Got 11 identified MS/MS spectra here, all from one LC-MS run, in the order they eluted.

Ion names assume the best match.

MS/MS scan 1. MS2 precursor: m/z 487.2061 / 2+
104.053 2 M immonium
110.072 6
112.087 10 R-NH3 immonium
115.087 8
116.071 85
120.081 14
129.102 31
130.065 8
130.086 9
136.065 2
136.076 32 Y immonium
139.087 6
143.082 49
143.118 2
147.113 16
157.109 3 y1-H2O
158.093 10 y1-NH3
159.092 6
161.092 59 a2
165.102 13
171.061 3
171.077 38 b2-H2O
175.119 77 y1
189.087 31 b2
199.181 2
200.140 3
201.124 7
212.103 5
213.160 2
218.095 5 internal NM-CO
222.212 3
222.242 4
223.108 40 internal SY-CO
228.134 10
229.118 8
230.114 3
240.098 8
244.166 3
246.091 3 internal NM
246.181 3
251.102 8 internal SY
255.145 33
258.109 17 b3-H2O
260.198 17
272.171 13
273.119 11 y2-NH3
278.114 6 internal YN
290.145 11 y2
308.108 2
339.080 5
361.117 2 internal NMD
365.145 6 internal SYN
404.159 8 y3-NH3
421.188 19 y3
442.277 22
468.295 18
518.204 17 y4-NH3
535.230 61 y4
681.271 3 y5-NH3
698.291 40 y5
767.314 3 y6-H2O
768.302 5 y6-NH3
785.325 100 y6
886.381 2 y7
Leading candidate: STSYNMDR
Certainty: 99%
Chemical formula: C38H60N12O16S
Precursor error: +0.6 ppm
Bonds covered: 7 of 7
Observed mass: 972.398 Da

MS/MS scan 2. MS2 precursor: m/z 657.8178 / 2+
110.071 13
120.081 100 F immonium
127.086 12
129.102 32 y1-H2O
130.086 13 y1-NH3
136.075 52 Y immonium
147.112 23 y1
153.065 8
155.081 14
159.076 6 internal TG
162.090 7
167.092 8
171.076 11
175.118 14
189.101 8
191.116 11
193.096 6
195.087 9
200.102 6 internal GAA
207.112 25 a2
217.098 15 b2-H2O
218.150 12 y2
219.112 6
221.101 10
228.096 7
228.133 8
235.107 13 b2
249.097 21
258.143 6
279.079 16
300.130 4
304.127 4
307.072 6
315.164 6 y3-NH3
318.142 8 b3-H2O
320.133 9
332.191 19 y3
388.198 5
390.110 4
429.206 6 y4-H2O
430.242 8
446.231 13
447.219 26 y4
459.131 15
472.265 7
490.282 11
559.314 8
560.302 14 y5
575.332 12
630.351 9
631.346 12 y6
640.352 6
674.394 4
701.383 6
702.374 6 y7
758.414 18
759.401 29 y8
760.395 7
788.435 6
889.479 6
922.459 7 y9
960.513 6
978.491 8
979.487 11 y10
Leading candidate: FSTGYGAAIN[Deamidated]NAK
Certainty: 98%
Chemical formula: C58H87N15O20
Precursor error: -3.1 ppm
Bonds covered: 11 of 12
Observed mass: 1313.621 Da

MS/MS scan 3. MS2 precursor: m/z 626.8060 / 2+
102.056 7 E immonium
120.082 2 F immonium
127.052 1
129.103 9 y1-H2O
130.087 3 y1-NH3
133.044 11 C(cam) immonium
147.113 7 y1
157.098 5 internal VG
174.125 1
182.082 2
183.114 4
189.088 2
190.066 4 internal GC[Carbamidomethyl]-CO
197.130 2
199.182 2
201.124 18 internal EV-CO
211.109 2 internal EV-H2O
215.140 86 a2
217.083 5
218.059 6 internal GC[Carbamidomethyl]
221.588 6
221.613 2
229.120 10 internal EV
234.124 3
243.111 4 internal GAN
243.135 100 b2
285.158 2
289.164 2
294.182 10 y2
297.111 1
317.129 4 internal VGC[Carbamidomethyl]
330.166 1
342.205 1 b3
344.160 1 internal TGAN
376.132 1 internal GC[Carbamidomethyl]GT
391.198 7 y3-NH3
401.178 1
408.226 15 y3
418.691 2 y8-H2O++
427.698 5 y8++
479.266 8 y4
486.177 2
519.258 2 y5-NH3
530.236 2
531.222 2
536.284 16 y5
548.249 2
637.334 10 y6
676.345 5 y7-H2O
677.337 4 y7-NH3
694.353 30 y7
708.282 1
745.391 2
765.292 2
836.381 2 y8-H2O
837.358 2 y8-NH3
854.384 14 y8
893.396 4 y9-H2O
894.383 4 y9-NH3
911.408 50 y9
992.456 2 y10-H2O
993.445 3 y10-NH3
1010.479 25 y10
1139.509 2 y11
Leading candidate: LEVGC[Carbamidomethyl]GTGANFK
Certainty: 99%
Chemical formula: C53H85N15O18S
Precursor error: +4.5 ppm
Bonds covered: 11 of 11
Observed mass: 1251.597 Da

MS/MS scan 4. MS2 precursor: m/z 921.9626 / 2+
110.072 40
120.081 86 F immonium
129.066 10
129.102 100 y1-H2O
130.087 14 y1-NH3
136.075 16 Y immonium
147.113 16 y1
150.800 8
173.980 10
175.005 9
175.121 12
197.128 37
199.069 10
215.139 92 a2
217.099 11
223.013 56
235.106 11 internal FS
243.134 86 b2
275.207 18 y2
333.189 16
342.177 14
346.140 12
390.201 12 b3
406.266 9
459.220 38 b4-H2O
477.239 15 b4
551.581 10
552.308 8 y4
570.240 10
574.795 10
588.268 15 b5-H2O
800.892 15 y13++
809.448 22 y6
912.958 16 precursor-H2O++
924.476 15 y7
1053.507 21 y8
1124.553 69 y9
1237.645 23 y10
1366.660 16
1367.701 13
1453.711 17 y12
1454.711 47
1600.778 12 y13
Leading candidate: ELFSELAEDKENYKK
Certainty: 99%
Chemical formula: C82H127N19O29
Precursor error: +3.2 ppm
Bonds covered: 11 of 14
Observed mass: 1841.911 Da

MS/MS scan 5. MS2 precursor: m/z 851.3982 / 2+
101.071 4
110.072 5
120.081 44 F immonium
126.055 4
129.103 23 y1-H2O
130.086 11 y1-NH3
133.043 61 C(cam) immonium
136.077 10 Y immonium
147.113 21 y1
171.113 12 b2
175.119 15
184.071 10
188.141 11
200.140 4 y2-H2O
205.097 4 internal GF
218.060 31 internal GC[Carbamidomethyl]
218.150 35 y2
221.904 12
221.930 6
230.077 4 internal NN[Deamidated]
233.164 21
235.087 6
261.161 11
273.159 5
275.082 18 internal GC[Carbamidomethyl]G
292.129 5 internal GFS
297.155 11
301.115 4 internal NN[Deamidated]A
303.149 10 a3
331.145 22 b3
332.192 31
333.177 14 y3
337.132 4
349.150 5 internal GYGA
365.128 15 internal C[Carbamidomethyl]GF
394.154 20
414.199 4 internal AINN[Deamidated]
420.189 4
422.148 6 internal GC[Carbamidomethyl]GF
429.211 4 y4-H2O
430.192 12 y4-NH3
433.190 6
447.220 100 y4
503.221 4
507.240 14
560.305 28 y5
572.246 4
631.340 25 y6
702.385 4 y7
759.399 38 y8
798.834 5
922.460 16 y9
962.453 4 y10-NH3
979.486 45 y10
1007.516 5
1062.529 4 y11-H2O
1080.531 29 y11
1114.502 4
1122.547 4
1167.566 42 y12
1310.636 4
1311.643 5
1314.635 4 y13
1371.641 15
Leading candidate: LGC[Carbamidomethyl]GFSTGYGAAINN[Deamidated]AK
Certainty: 95%
Chemical formula: C73H112N20O25S
Precursor error: -0.6 ppm
Bonds covered: 15 of 16
Observed mass: 1700.782 Da

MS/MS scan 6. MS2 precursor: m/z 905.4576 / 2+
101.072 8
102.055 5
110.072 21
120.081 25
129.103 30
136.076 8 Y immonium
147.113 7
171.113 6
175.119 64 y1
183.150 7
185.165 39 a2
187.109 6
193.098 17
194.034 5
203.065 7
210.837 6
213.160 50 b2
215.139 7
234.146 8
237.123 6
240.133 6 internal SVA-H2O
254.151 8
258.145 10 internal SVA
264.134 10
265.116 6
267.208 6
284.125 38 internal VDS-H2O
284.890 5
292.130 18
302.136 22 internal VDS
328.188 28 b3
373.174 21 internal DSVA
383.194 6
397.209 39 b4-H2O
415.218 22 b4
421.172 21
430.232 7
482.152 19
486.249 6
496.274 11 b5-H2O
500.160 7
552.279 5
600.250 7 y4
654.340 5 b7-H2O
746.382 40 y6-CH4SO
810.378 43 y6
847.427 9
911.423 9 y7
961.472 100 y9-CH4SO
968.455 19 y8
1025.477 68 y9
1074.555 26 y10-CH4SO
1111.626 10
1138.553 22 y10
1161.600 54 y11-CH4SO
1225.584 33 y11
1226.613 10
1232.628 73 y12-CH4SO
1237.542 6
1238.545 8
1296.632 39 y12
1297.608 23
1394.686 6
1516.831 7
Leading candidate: LVDSVASLGGTPLYM[Oxidation]DR
Certainty: 99%
Chemical formula: C78H128N20O27S
Precursor error: +1.5 ppm
Bonds covered: 12 of 16
Observed mass: 1808.901 Da

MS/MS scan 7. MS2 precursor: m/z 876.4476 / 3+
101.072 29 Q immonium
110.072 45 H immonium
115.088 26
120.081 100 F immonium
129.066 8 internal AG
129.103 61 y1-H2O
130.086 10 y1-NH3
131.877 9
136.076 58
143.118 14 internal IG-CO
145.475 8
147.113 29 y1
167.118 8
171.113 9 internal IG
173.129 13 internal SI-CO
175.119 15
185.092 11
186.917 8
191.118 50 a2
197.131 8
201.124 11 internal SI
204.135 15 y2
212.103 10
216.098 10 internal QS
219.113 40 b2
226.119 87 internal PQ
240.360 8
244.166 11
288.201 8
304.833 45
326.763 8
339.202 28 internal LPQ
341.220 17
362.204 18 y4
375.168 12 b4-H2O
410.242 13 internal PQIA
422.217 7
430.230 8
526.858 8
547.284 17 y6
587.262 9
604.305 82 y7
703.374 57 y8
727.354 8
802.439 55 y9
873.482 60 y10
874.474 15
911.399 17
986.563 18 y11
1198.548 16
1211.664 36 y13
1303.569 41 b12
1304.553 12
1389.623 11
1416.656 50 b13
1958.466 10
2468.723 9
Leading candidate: AFSSIGQSC[Carbamidomethyl]HLDLPQIAVVGGQSAGK
Certainty: 90%
Chemical formula: C113H183N33O37S
Precursor error: +1.4 ppm
Bonds covered: 12 of 25
Observed mass: 2626.321 Da

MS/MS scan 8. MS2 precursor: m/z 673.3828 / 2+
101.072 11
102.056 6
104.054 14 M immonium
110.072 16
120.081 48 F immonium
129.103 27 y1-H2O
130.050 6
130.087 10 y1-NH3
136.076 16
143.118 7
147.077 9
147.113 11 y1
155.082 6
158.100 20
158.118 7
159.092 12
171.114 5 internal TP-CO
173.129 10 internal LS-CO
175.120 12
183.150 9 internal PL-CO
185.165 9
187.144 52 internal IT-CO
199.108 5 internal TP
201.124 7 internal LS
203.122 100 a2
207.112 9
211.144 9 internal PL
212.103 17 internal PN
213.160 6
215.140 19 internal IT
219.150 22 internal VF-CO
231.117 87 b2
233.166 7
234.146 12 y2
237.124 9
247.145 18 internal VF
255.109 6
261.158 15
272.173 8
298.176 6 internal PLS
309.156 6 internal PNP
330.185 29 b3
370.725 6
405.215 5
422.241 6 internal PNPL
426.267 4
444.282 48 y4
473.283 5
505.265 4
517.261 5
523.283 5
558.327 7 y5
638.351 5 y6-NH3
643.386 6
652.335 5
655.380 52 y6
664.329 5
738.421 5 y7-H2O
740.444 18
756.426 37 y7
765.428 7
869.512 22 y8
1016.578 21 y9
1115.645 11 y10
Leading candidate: MVVFITPNPLSK
Certainty: 99%
Chemical formula: C63H104N14O16S
Precursor error: +2.6 ppm
Bonds covered: 9 of 11
Observed mass: 1344.751 Da
Another precursor seems to contribute: KAFTGFIVEADTPGIQIGR (3+, m/z 674.03): 175.12 is y1, 473.28 is y4, 643.39 is y6, 740.44 is y7, 765.43 is b7

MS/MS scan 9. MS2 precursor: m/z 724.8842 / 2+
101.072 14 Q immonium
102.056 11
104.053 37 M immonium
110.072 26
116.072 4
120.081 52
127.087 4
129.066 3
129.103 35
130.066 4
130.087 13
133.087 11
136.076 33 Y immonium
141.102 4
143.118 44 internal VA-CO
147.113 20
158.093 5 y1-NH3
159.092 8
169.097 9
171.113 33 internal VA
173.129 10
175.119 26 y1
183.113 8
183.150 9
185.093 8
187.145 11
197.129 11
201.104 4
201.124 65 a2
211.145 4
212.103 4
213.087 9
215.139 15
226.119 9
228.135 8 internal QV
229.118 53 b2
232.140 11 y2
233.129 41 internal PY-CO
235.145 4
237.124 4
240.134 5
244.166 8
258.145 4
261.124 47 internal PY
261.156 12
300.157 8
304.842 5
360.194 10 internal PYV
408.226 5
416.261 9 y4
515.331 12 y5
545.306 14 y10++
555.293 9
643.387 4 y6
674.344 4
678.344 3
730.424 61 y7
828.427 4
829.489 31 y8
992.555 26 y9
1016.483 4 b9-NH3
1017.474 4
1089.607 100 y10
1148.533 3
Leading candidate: N[Deamidated]LMPYVSQVAIGR
Certainty: 99%
Chemical formula: C64H105N17O19S
Precursor error: +3.1 ppm
Bonds covered: 10 of 12
Observed mass: 1447.754 Da

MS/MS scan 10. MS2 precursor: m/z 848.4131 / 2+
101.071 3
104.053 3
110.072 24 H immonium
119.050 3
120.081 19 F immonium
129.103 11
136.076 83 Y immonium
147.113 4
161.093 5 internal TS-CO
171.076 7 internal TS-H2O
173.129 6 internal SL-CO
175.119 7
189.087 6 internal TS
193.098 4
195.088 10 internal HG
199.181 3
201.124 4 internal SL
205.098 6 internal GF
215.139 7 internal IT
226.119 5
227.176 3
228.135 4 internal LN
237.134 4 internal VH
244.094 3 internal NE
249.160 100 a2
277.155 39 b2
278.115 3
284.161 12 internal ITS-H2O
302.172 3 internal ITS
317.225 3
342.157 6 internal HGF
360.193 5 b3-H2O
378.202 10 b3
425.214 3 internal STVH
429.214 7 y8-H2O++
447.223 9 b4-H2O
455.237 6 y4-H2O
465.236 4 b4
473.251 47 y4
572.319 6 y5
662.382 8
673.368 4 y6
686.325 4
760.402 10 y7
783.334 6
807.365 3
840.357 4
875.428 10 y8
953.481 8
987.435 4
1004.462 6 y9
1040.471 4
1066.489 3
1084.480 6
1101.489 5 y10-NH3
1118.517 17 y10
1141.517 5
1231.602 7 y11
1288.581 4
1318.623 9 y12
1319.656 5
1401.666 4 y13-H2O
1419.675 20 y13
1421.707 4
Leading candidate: YITSLNEDSTVHGFL
Certainty: 99%
Chemical formula: C76H114N18O26
Precursor error: -2.1 ppm
Bonds covered: 10 of 14
Observed mass: 1694.812 Da

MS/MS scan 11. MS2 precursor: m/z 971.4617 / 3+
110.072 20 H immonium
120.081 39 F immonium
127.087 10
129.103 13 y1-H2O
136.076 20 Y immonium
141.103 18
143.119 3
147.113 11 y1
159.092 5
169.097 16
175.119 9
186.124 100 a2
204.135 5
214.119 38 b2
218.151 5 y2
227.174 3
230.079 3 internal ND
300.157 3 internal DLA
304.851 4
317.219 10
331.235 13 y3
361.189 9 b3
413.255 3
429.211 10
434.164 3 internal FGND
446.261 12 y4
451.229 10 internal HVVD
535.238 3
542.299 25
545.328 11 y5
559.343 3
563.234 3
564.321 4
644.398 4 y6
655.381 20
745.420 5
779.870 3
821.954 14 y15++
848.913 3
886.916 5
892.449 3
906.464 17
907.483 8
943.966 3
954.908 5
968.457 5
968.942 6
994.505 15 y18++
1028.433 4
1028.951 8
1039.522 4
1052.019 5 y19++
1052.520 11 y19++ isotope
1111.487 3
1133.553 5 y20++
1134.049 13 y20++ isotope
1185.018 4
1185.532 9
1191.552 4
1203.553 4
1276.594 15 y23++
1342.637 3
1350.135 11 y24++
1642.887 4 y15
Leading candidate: NVFGNDYDTEDGTGVRDYIHVVDLAK
Certainty: 99%
Chemical formula: C127H190N34O45
Precursor error: +0.3 ppm
Bonds covered: 12 of 25
Observed mass: 2911.363 Da

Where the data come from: Sample origin: Homo sapiens. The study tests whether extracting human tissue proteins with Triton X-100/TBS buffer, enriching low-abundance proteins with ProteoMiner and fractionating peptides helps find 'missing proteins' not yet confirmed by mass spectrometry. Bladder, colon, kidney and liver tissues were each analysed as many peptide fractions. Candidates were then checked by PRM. Recorded for this sample: material: liver tissue; method: LC-MS/MS, Q Exactive HF. Fragmentation: HCD.